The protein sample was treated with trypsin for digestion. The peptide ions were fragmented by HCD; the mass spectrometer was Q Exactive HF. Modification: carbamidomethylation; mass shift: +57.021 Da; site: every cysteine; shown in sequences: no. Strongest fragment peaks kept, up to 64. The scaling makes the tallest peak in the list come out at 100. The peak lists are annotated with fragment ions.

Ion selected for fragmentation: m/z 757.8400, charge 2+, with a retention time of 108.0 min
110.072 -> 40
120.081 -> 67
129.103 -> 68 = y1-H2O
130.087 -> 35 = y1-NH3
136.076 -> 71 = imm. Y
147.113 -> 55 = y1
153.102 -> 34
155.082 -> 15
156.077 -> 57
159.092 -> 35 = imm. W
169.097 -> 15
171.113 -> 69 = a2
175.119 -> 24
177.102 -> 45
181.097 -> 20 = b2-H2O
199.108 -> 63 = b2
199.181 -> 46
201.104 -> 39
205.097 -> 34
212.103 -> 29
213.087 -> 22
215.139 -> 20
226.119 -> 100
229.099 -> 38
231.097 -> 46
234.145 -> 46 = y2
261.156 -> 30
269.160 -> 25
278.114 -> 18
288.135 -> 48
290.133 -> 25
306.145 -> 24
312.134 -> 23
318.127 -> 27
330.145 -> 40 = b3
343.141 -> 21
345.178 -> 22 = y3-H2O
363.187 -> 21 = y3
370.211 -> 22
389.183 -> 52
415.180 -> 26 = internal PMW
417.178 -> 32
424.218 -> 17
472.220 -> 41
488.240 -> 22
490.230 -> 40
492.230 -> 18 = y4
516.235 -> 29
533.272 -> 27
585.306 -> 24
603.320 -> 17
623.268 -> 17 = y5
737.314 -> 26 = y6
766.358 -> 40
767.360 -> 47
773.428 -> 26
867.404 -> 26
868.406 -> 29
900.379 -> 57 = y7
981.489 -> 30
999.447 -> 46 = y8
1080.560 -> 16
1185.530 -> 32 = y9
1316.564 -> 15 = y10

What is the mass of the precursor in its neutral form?
It is 1513.665 Da, since (m/z − 1.00728) × 2 gives that value.

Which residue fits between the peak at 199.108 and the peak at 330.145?
Subtraction gives 131.037, which matches the residue mass of methionine (M) (131.040).

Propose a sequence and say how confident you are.
TPMWVYNMEESK - secure, 99%
Likely interfering peptide: GFTEVITPNMYNK [z=2] - 205.097 [b2]; 261.156 [y2]; 306.145 [b3]; 424.218 [y3]; 766.358 [y6]; 867.404 [y7]